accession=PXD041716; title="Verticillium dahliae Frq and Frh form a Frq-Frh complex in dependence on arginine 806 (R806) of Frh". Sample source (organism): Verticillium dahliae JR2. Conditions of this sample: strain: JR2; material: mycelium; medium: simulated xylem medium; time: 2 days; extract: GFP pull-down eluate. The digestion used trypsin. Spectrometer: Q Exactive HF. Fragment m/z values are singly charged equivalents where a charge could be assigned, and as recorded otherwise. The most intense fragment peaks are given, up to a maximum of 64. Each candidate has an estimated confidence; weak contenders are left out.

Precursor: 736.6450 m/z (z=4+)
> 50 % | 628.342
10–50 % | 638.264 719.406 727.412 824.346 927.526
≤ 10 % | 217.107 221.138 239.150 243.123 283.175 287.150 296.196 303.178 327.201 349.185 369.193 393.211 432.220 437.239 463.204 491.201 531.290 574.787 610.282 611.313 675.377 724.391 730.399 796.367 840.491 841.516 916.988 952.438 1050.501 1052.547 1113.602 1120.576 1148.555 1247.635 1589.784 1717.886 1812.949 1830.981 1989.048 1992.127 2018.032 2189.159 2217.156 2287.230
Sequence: (-17.03)-QQNHFWKPVVNLDKLWSLVPVEQR
Certainty: 99%
Modified residues: cyclisation to pyroglutamate on the N-terminus
Molecular formula: C138H207N37O35
Theoretical neutral mass: 2942.5555 Da
Precursor error: -1.6 ppm
Matched intensity: 81%
Bond coverage: 16 of 23
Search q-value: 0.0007
Protein: Large ribosomal subunit protein uL15 (BJF96_g8253, A0A2J8FAG5)
Location: 64-87
Residues whose order the peaks leave open: Q1-H4, P8-V9, N11-D13, Q23-R24
Matched peaks: 303.18 y2, 432.22 y3, 531.29 y4, 628.34 y5, 727.41 y6, 840.49 y7, 927.53 y8, 1113.60 y9, 1992.13 y17, 491.20 b4, 638.26 b5, 824.35 b6, 952.44 b7, 1148.56 b9, 574.79 b9(2+), 1247.64 b10, 1589.78 b13, 1717.89 b14, 1830.98 b15, 1052.55 b17(2+), 2217.16 b18, 611.31 y5-NH3, 1812.95 b15-H2O, 463.20 a4, 1120.58 a9, 2189.16 a18, 296.20 PVV internal, 327.20 VNL internal